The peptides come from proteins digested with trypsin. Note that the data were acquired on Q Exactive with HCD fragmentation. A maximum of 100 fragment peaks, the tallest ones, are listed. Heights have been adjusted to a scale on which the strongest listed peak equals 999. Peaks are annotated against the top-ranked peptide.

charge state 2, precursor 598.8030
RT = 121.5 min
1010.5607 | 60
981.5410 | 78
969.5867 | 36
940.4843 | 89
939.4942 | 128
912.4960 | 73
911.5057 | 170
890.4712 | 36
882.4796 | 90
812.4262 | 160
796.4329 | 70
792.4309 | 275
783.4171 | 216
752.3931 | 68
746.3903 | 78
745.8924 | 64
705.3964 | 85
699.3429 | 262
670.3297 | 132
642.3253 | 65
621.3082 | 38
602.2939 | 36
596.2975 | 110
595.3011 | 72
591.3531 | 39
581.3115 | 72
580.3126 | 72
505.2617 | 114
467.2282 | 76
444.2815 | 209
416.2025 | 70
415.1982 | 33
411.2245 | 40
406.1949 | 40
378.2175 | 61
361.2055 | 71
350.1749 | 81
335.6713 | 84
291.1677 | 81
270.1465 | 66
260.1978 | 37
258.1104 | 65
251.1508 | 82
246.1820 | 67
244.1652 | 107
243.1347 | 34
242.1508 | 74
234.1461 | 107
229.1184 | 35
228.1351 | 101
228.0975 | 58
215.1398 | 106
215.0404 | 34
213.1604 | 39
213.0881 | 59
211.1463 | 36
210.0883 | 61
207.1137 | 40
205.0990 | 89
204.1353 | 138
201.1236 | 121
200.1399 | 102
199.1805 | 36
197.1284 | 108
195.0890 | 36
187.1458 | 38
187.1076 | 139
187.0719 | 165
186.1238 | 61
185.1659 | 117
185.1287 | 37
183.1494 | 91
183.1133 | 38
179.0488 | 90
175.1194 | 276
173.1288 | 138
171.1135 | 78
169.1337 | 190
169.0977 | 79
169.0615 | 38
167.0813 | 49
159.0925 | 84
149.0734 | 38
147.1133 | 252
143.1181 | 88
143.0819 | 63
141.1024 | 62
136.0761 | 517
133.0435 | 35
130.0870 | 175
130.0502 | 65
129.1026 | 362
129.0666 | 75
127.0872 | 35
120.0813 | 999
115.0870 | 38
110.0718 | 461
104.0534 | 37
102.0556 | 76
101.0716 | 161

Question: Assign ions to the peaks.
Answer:
m/z 147.1133: y1
m/z 234.1461: y2
m/z 444.2815: y4
m/z 591.3531: y5
m/z 705.3964: y6
m/z 792.4309: y7
m/z 939.4942: y8
m/z 187.0719: b2
m/z 258.1104: b3
m/z 129.1026: y1-18
m/z 130.0870: y1-17
m/z 169.0615: b2-18
m/z 102.0556: a1
m/z 120.0813: imm(F)

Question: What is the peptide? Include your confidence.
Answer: EGAFSNFPISK [99%]

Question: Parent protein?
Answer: RNA helicase (DDX21, A0A8V0ZUQ0, Gallus gallus), residues 131 to 141.

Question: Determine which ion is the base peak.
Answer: m/z 120.0813, ion imm(F), the immonium ion of phenylalanine.

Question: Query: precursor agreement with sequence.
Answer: That is an error of +3.4 ppm, since the calculated m/z is 598.8009.